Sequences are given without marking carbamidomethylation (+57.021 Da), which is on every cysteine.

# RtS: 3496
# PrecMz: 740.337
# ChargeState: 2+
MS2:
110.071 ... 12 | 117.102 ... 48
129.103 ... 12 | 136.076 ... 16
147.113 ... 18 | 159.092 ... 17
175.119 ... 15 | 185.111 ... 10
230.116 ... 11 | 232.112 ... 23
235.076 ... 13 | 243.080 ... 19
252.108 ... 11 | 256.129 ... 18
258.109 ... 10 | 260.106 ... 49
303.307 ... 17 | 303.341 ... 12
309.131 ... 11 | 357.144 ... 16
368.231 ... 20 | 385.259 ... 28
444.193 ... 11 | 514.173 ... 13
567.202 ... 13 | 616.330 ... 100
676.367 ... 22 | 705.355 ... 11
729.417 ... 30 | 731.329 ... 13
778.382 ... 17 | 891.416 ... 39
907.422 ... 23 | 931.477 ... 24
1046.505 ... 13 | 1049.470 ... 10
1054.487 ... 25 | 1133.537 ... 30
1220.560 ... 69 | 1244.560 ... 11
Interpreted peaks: 147.113 = y_1; 616.330 = y_6; 729.417 = y_7; 931.477 = y_9; 1046.505 = y_10; 1133.537 = y_11; 1220.560 = y_12; 260.106 = b_2; 129.103 = y_1-H2O; 232.112 = a_2; 731.329 = precursor-H2O^2+; 357.144 = internal PGSD
Sequences that fit:
#1 VCSSDSDLPGSDIK | 0.99
Molecular formula: C59H98N16O26S
Explained intensity: 45%
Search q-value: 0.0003
Neutral mass: 1478.659 Da
Order taken from the database: V1-C2, S6-D7, P9-I13

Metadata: Enzymatic digestion was performed using trypsin. Fragmentation technique: HCD.